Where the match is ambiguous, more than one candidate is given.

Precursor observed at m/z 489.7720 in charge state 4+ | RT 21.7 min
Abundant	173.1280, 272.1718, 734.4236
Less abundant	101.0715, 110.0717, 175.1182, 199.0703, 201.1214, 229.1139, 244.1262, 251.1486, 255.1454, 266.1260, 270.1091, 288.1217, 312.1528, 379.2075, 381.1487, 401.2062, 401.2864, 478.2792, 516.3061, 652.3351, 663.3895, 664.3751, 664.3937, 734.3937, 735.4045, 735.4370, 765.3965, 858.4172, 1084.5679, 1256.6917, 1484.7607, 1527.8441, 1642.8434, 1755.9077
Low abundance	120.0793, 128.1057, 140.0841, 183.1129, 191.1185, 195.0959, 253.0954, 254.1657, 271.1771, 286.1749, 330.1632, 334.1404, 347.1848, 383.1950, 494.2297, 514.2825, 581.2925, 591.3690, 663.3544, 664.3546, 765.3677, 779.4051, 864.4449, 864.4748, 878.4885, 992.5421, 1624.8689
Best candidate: TVLDTALLHQVIAGHDPR (prob. 90%)
PTMs: none; Theoretical neutral mass: 1955.0589 Da; Mass error: +0.0 ppm; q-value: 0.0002
Annotated peaks:
* 175.1182 = y1+
* 272.1718 = y2+
* 765.3965 = y7+
* 864.4748 = y8+
* 992.5421 = y9+
* 1527.8441 = y14+
* 1642.8434 = y15+
* 878.4885 = y16++
* 201.1214 = b2+
* 255.1454 = y2-NH3+
* 1624.8689 = y15-H2O+
* 183.1129 = b2-H2O+
* 173.1280 = a2+
* 266.1260 = int(AGH)
* 270.1091 = int(DTA-H2O)
* 286.1749 = int(TAL)
* 288.1217 = int(DTA)
* 312.1528 = int(LDT-H2O)
* 330.1632 = int(LDT)
* 379.2075 = int(LHQ)
* 381.1487 = int(AGHD)
* 401.2062 = int(LDTA)
* 478.2792 = int(LHQV)
* 101.0715 = imm(Q)
* 110.0717 = imm(H)

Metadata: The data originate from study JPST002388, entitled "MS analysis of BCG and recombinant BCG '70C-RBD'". Sample details: organism: Mycobacterium bovis BCG; medium: Sauton medium; extract: SDS-PAGE gel band, in-gel trypsin digest. The protease used was trypsin. The instrument in this experiment was TripleTOF 5600.